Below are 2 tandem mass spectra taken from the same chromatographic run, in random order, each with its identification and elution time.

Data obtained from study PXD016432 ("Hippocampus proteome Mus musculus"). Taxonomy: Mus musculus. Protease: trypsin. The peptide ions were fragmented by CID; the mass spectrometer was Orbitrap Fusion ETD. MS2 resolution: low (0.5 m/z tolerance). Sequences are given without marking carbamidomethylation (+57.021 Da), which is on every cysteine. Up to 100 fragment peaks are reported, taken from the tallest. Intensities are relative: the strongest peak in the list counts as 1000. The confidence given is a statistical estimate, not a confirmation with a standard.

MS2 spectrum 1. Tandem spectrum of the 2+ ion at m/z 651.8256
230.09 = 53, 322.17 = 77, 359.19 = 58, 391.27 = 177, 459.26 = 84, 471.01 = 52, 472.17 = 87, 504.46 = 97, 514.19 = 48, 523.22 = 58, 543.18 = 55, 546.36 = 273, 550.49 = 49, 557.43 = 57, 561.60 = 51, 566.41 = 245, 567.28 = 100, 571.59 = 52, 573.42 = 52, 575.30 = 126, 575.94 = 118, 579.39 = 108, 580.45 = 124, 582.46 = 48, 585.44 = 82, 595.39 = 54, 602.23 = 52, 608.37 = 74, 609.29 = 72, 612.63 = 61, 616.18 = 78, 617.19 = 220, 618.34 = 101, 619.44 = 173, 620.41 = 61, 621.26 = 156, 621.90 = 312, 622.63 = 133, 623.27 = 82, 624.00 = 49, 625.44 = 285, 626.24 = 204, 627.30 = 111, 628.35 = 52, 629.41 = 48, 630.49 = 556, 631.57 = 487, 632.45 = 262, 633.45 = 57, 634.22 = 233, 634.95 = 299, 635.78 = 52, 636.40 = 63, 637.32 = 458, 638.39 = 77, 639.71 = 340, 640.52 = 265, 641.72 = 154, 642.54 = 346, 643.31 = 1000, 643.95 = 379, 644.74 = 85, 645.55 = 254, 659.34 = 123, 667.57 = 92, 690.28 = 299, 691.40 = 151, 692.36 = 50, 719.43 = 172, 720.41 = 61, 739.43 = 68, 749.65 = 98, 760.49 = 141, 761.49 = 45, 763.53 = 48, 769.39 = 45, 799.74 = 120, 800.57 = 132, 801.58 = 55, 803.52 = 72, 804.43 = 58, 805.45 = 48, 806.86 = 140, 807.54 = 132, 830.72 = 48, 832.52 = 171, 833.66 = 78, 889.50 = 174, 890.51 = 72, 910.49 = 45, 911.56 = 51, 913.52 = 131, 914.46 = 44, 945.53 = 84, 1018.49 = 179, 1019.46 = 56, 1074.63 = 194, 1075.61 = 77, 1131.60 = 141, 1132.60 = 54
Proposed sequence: [Carbamyl]-QIEETLSHFR (prob. 90%)
Annotation: y(2) at 322.17, y(3) at 459.26, y(4) at 546.36, y(5) at 659.34, y(6) at 760.49, y(7) at 889.50, y(8) at 1018.49, y(9) at 1131.60, y(9)++ at 566.41, b(4) at 543.18, b(6)-H2O at 739.43, prec-H2O++ at 643.31, y(6) 13C at 761.49, y(7) 13C at 890.51, y(8) 13C at 1019.46, y(9) 13C at 1132.60
Recorded at 55.2 min

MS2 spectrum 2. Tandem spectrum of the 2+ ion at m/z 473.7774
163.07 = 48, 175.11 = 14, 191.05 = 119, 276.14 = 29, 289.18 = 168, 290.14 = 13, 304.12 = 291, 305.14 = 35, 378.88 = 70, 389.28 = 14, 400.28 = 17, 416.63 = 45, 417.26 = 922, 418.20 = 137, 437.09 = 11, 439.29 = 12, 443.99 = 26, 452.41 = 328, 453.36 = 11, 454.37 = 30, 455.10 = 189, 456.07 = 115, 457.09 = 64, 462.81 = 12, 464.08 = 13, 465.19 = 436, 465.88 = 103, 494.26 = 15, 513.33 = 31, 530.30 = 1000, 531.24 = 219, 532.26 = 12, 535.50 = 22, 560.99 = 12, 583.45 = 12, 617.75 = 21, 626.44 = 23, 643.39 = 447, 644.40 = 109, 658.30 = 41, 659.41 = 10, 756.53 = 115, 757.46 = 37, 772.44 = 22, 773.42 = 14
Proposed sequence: [Carbamyl]-FILIQNR (prob. 85%)
Annotation: y(1) at 175.11, y(2) at 289.18, y(4) at 530.30, y(5) at 643.39, y(6) at 756.53, y(6)++ at 378.88, b(1) at 191.05, b(2) at 304.12, b(5) at 658.30, b(6) at 772.44, y(5)-NH3 at 626.44, a(1) at 163.07, a(2) at 276.14, y(3) or b(3) at 417.26, prec-H2O++ at 465.19, y(4) 13C at 531.24, y(5) 13C at 644.40, b(5) 13C at 659.41, y(6) 13C at 757.46, b(6) 13C at 773.42
Recorded at 61.3 min